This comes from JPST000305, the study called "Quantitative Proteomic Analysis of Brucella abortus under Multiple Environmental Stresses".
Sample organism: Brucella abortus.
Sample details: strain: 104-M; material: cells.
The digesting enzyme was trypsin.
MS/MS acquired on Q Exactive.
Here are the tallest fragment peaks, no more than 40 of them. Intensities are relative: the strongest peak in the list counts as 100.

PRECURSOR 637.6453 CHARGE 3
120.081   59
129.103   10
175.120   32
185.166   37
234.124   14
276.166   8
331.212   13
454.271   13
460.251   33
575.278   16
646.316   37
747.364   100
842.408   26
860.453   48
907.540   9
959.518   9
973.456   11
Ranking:
1) IVDC[Carbamidomethyl]ESTFVITADEGVR: 0.99
Molecular formula: C81H131N21O30S | Calculated mass: 1909.9091 Da | Organism: Brucella abortus | Neutral mass: 1909.914 Da | Order not shown by the fragments: I1-F8, G15-V16
Peaks accounted for:
120.081   59 (immonium F)
129.103   10 (unassigned)
175.120   32 (y1+)
185.166   37 (a2+)
234.124   14 (unassigned)
276.166   8 (unassigned)
331.212   13 (y3+)
454.271   13 (unassigned)
460.251   33 (y4+)
575.278   16 (y5+)
646.316   37 (y6+)
747.364   100 (y7+)
842.408   26 (unassigned)
860.453   48 (y8+)
907.540   9 (unassigned)
959.518   9 (y9+)
973.456   11 (unassigned)